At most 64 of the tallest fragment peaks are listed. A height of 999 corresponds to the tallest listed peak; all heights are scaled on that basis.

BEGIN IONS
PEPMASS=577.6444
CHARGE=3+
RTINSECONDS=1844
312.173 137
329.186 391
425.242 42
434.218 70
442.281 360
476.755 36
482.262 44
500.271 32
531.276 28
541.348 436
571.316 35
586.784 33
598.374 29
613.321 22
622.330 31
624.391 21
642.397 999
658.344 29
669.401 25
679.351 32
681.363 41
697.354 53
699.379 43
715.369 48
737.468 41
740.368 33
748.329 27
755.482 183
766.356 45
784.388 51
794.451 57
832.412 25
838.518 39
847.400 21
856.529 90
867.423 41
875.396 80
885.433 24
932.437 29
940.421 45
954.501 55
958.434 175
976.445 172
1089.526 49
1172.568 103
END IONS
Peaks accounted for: y4 (442.281), b4-H2O (482.262), b4 (500.271), y5 (541.348), b5 (571.316), b11-H2O(2+) (586.784), y6-H2O (624.391), y6 (642.397), b6 (658.344), b7-H2O (697.354), b7 (715.369), y7-H2O (737.468), y7 (755.482), y8-H2O (838.518), a8 (847.400), y8 (856.529), b8 (875.396), b9-H2O (958.434), b9 (976.445), b10 (1089.526), b11-H2O (1172.568)
Suggested sequence: EKLEASGC(+57.02)TLTVLPGR, confident, 99%
Chemical formula: C73H127N21O25S
Calculated mass: 1729.9033 Da
Precursor mass error: +4.7 ppm
Matched intensity: 69%
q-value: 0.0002

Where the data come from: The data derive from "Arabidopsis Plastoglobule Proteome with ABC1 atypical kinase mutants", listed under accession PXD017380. organism=Arabidopsis thaliana. Conditions of this sample: strain: Col-0; time: 2.5 weeks growth; medium: soil, 16 hour photoperiod. Digestion: trypsin. Instrument: Q Exactive.